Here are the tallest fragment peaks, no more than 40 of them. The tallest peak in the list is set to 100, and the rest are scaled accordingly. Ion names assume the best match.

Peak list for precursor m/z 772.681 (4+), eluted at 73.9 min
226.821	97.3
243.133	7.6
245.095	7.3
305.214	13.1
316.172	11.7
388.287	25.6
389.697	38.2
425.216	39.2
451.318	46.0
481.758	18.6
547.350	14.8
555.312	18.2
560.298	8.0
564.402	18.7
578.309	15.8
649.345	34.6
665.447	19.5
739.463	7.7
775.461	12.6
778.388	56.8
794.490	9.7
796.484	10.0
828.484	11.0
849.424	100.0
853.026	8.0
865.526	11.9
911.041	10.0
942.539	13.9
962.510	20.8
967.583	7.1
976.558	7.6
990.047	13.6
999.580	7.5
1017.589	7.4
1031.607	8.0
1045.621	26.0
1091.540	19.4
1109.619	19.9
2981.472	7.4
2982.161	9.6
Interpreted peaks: 451.32 y1, 564.40 y2, 665.45 y3, 794.49 y4, 865.53 y5, 1109.62 y7, 555.31 y7++, 828.48 y9++, 942.54 y11++, 578.31 b3, 649.35 b4, 778.39 b5, 849.42 b6, 962.51 b7, 1091.54 b8, 990.05 b13++, 1045.62 y7-CH4SO, 796.48 y9-CH4SO++, 560.30 b3-H2O, 243.13 int(IE), 245.10 int(PM(ox)), 547.35 int(NK(tmtpro)), 775.46 int(DLNK(tmtpro)), 305.21 cleaved tag
Best hit: (tmtpro)-DASAEAIEIDLNK(tmtpro)PM(ox)AETLK(tmtpro)
Match probability: 99%
Lower-ranked matches: none in contention
Monoisotopic mass: 3086.6991 Da; Matched intensity: 63%; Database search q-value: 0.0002; Protein: Fumarate hydratase class I (fumB, Q6ML67); Protein positions: 422-441; Organism: Bdellovibrio bacteriovorus; Order not fixed by the main ion series: D1-S3, D10-L11, N12-K13, P14-M15

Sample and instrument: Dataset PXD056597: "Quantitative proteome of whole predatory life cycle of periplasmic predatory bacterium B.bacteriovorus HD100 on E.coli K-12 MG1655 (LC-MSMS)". Source organism: Bdellovibrio bacteriovorus HD100. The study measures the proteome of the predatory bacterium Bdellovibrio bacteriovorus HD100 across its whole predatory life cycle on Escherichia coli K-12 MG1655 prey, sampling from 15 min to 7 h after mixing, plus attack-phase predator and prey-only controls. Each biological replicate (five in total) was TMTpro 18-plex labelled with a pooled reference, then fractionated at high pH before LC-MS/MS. The sample: strain: HD100 and K-12 MG1655; material: cell pellet; genotype: wild type; medium: Ca/HEPES buffer. Digestion of the proteins employed trypsin. Mass spectrometer: Orbitrap Fusion Lumos.